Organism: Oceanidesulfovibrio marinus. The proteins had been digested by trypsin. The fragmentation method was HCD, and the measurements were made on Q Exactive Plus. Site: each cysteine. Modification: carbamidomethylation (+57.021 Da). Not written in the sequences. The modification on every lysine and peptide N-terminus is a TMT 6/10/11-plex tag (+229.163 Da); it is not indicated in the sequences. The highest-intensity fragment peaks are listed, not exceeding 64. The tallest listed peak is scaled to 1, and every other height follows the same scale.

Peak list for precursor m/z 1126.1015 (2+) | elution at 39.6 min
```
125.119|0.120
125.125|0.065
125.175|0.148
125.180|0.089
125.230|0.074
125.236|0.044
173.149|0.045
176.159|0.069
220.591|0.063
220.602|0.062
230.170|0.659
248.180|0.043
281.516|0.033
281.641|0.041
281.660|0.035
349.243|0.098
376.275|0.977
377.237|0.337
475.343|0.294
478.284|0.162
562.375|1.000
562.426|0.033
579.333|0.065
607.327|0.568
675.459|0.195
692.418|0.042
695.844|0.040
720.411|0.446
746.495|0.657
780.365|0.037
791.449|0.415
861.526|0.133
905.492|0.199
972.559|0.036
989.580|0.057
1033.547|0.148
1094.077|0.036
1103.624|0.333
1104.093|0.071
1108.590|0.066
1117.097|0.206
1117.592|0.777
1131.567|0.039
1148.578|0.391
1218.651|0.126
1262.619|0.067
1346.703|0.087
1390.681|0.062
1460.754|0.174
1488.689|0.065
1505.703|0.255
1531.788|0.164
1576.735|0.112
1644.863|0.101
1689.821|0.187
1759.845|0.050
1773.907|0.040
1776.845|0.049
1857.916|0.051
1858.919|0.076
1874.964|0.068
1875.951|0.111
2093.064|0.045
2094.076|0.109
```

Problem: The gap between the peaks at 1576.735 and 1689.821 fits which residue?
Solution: Delta = 113.086; match: leucine or isoleucine (L/I) (residue mass 113.084).

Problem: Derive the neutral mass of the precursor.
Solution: 2250.188 Da = 2 × (m/z − 1.00728).

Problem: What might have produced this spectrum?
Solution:
* FTELANQDNQDAISVK (99%)

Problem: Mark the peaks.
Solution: 562.375 -> y3, 376.275 -> y1, 1117.592 -> prec-NH3++, 230.170 -> cleaved tag, 746.495 -> y5, 607.327 -> b3, 720.411 -> b4, 791.449 -> b5, 1148.578 -> b8, 377.237 -> b1, 1103.624 -> y8, 475.343 -> y2, 1505.703 -> b11, 1117.097 -> prec-H2O++, 905.492 -> b6, 675.459 -> y4, 1689.821 -> b13, 1460.754 -> y11, 1531.788 -> y12, 478.284 -> b2, 1033.547 -> b7, 861.526 -> y6, 1218.651 -> y9, 1576.735 -> b12, 1644.863 -> y13, 349.243 -> a1, 1346.703 -> y10, 1858.919 -> b15-H2O M+1, 1874.964 -> y15, 1262.619 -> b9, 579.333 -> a3, 1488.689 -> b11-NH3, 1390.681 -> b10, 989.580 -> y7, 1857.916 -> b15-H2O, 1759.845 -> b14-NH3, 1776.845 -> b14, 692.418 -> a4, 1773.907 -> y14, 972.559 -> y7-NH3